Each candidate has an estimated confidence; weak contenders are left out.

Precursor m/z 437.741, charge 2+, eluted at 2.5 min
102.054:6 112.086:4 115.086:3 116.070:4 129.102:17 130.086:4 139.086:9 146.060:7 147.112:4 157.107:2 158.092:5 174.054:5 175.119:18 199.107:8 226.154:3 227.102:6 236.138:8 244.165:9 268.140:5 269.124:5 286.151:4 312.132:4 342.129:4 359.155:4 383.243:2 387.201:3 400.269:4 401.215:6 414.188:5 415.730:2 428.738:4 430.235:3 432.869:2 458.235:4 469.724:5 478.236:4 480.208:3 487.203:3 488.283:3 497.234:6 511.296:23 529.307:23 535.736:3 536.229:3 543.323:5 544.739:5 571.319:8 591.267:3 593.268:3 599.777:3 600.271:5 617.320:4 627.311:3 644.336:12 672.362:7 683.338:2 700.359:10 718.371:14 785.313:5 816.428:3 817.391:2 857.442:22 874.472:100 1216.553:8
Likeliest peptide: RTEAIER
Assignment confidence: more likely than not, 80%
Close rivals: RTEALER [less likely, 20%]
I/L variants: identical fragment masses.
Observed mass: 873.467 Da
Identified fragments (best match): E immonium at 102.05, R-NH3 immonium at 112.09, y1-H2O+ at 157.11, y1-NH3+ at 158.09, y1+ at 175.12, y2-H2O+ at 286.15, b3+ at 387.20, prec-H2O++ at 428.74, b4+ at 458.24, y4+ at 488.28, a5+ at 543.32, b5+ at 571.32, y5+ at 617.32, a6+ at 672.36, b6-NH3+ at 683.34, b6+ at 700.36, y6+ at 718.37, prec+ at 874.47

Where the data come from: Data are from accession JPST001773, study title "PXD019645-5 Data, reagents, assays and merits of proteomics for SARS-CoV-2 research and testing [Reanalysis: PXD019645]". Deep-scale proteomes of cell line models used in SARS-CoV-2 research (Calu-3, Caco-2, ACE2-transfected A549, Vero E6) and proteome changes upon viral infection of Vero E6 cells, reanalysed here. The protease used was trypsin. Acquired on Orbitrap Fusion Lumos.